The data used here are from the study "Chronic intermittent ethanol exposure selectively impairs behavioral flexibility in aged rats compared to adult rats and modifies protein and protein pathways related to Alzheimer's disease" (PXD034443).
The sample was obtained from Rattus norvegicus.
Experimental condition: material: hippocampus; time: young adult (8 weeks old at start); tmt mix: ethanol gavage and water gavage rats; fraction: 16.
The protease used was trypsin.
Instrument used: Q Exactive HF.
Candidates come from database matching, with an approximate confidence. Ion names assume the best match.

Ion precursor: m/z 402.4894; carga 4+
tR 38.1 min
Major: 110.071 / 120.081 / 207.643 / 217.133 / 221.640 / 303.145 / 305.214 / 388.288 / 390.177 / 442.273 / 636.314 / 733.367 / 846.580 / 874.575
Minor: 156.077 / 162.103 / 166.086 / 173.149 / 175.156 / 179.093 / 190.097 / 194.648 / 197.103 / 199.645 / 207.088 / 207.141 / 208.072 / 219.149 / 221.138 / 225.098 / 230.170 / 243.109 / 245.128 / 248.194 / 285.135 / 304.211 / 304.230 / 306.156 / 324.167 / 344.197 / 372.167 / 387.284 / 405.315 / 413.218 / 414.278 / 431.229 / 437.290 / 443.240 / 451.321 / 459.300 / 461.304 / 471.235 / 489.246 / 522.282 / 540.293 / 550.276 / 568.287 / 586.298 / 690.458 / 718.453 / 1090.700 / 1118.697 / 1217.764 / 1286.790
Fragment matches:
y1	166.086
y2	303.145
y3	390.177
y4	489.246
y4++	245.128
y5	636.314
y6	733.367
b1	442.273
b1++	221.640
b2	874.575
b4	1118.697
b5	1217.764
y2-H2O	285.135
y3-H2O	372.167
y4-H2O	471.235
b6-H2O	1286.790
a1	414.278
a2	846.580
a4	1090.700
int SH-CO	197.103
int SH-H2O	207.088
int SH	225.098
int VSH-H2O	306.156
int VSH	324.167
int PFV	344.197
int PFVS	431.229
int PFVSH	568.287
H immonium	110.071
F immonium	120.081
whole tag	305.214
Peptide candidates: {"[TMTpro]-HK[TMTpro]PFVSHF": "near certain"}
Modifications: a TMTpro tag on the N-terminus and a TMTpro tag on K2; Formula: C65[13C]14H117N15[15N]4O16; Precursor error: +0.5 ppm; Peptide ends: one end was not made by the enzyme; Order not shown by the fragments: none